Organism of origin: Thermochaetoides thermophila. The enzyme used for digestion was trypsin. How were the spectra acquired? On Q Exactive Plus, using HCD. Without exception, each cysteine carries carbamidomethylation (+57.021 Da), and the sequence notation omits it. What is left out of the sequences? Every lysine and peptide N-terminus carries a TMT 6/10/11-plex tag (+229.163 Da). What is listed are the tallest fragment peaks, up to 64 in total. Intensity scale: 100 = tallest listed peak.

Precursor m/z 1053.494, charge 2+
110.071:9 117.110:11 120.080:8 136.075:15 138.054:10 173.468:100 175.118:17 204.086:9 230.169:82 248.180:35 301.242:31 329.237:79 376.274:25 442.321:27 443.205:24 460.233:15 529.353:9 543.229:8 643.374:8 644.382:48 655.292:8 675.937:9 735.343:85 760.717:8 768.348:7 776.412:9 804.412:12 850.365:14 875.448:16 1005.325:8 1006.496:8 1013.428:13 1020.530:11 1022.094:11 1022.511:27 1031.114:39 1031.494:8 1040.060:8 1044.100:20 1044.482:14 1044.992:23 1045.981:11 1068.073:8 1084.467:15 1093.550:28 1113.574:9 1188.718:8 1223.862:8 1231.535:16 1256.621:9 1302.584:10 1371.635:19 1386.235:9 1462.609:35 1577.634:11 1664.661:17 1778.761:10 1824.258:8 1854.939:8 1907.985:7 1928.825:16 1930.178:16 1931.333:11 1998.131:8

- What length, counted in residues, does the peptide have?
  Peptide length = 17 residues.

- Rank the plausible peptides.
  VISDCAFAYDSTSPMGR
Conf.: 0.99

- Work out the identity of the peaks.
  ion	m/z
Imm-F	120.080
Imm-Y	136.075
y1	175.118
cleaved tag	230.169
a1	301.242
b1	329.237
b2	442.321
y4-NH3	443.205
y4	460.233
b3	529.353
b4	644.382
y7	735.343
a5	776.412
b5	804.412
y8	850.365
b6	875.448
y9	1013.428
b7	1022.511
precursor-H2O++	1044.482
precursor-NH3++	1044.992
y10	1084.467
b8	1093.550
y11	1231.535
b9	1256.621
y12	1302.584
b10	1371.635
y13	1462.609
y14	1577.634
y15	1664.661

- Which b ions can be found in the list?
  b1, b2, b3, b4, b5, b6, b7, b8, b9 and b10.

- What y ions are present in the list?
  y1, y4, y7, y8, y9, y10, y11, y12, y13, y14 and y15.

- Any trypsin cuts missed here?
  No site was missed.